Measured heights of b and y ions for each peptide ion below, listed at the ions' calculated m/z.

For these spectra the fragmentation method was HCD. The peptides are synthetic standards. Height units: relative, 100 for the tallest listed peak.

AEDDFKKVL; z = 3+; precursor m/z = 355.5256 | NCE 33
132.10 = 100.0 y1
201.09 = 48.9 b2
231.17 = 19.6 y2
316.11 = 13.7 b3
317.72 = 61.6 y5²⁺
359.27 = 53.2 y3
375.23 = 16.6 y6²⁺
431.14 = 3.2 b4
432.74 = 18.2 y7²⁺
487.36 = 56.3 y4
497.27 = 3.6 y8²⁺
634.43 = 12.6 y5
749.46 = 5.6 y6
864.48 = 2.9 y7

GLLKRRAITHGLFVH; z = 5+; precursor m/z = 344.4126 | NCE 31
156.08 = 100.0 y1
171.11 = 5.4 b2
201.61 = 1.1 y3²⁺
237.13 = 3.2 y6³⁺
255.15 = 18.5 y2
258.15 = 2.5 y4²⁺
355.19 = 2.1 y6²⁺
382.91 = 10.0 b10³⁺
398.27 = 7.4 b7²⁺
401.92 = 2.3 b11³⁺
402.21 = 23.5 y3
412.29 = 1.7 b4
454.81 = 3.4 b8²⁺
505.34 = 5.2 b9²⁺
515.30 = 3.3 y4
572.32 = 8.2 y5
573.86 = 16.7 b10²⁺
602.38 = 3.4 b11²⁺
658.92 = 1.2 b12²⁺

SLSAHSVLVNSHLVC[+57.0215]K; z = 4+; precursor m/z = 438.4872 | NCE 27
147.11 = 20.3 y1
201.12 = 22.8 b2
307.14 = 10.3 y2
328.68 = 6.4 y5²⁺
372.20 = 3.3 y6²⁺
406.21 = 10.4 y3
464.92 = 52.9 y12³⁺
478.75 = 9.9 y8²⁺
488.60 = 8.2 y13³⁺
496.25 = 2.0 b5
517.61 = 100.0 y14³⁺
519.30 = 13.0 y4
535.29 = 13.8 y9²⁺
555.30 = 8.2 y15³⁺
584.83 = 4.2 y10²⁺
628.34 = 16.9 y11²⁺
656.35 = 6.2 y5
696.87 = 8.1 y12²⁺
743.39 = 5.1 y6
857.43 = 10.3 y7
956.50 = 5.6 y8

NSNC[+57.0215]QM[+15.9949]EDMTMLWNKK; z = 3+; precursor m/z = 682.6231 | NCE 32
147.11 = 59.4 y1
202.08 = 72.9 b2
275.21 = 15.1 y2
316.13 = 16.2 b3
389.25 = 57.0 y3
410.23 = 9.2 y6²⁺
460.75 = 8.6 y7²⁺
526.28 = 37.4 y8²⁺
575.33 = 99.4 y4
583.79 = 11.9 y9²⁺
648.31 = 16.8 y10²⁺
688.41 = 100.0 y5
721.83 = 54.3 y11²⁺
819.45 = 71.8 y6
865.87 = 35.6 y13²⁺
920.50 = 75.0 y7
1051.54 = 45.1 y8
1166.57 = 11.5 y9
1295.61 = 15.0 y10